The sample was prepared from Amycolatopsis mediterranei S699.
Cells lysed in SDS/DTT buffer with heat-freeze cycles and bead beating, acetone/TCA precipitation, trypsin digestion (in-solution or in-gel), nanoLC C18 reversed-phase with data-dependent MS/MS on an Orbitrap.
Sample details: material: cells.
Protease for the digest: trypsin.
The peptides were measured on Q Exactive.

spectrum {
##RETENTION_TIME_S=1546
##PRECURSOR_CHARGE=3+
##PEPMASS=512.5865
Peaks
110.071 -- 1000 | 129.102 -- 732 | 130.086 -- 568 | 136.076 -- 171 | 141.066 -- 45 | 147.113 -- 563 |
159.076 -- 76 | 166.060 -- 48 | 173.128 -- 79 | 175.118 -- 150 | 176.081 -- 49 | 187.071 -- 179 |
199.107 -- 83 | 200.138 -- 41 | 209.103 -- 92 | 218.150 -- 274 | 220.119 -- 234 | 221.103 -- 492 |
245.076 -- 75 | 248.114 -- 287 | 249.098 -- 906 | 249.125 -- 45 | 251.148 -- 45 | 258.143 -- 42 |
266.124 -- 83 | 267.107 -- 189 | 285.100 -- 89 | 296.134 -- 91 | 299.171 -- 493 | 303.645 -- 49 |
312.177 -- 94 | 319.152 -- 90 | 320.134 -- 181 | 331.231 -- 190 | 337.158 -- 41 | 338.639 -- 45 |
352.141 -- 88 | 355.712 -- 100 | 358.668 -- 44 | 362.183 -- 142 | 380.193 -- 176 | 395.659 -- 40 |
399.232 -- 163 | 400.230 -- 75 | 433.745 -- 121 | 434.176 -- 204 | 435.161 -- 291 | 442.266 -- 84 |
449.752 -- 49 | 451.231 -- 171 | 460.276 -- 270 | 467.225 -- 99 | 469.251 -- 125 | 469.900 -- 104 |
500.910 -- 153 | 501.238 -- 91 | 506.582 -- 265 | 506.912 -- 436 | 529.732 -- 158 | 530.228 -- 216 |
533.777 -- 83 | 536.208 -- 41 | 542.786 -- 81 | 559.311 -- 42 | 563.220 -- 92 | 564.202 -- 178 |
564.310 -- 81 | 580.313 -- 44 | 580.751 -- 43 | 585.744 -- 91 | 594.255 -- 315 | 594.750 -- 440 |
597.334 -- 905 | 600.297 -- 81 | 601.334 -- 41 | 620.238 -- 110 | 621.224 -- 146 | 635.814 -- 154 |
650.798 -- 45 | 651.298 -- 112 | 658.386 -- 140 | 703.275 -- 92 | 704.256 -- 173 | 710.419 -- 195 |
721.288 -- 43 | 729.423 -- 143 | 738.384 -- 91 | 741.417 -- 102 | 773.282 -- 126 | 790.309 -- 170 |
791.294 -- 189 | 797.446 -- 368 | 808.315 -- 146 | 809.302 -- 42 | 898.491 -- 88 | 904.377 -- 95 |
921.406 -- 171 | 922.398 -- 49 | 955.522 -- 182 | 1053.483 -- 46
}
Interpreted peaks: 110.07 (imm. H), 249.10 (b2-NH3), 597.33 (y5), 129.10 (y1-H2O), 130.09 (y1-NH3), 147.11 (y1), 299.17 (y5^2), 594.75 (b11-NH3^2), 506.91 (parent-NH3^3), 797.45 (y7), 594.26 (b11-H2O^2), 435.16 (b4-NH3), 248.11 (b2-H2O), 218.15 (y2), 460.28 (y4), 506.58 (parent-H2O^3), 530.23 (b10-NH3^2), 434.18 (b4-H2O), 710.42 (y6), 331.23 (y3), 267.11 (internal-HE), 955.52 (y9), 320.13 (b3-NH3), 187.07 (internal-AD), 564.20 (b5-NH3), 380.19 (internal-IHE), 921.41 (b9-H2O), 451.23 (internal-HELA), 399.23 (y7^2), 529.73 (b10-H2O^2), 635.81 (y12^2), 621.22 (b6-NH3), 808.32 (b8-H2O), 362.18 (internal-IHE-H2O), 469.25 (y9-H2O^2), 651.30 (b12-NH3^2), 620.24 (b6-H2O), 469.90 (y13^3), 355.71 (y6^2), 467.23 (internal-SIHE), 563.22 (b5-H2O), 209.10 (internal-HA), 319.15 (b3-H2O), 898.49 (y8), 442.27 (y4-H2O), 533.78 (y10-H2O^2), 266.12 (b2), 542.79 (y10^2), 600.30 (y11^2), 159.08 (internal-GT), 245.08 (internal-DE), 449.75 (y8^2), 922.40 (b9-NH3), 650.80 (b12-H2O^2), 141.07 (internal-GT-H2O), 251.15 (internal-IH), 580.31 (y5-NH3), 721.29 (b7-H2O), 809.30 (b8-NH3), 200.14 (y2-H2O), 337.16 (b3)
Interpretation: QHADEGTSIHELAK
Confidence: 99%
Chemical formula: C64H102N20O24 | Precursor mass error: +0.1 ppm | Explained intensity: 76% | Cleavages seen: 13 of 13 | Protein: Isoprenyl transferase (RAM_41485, A0A9R0UD71) | Residues: 164-177 | Taxon: Amycolatopsis mediterranei | Order not shown by the fragments: none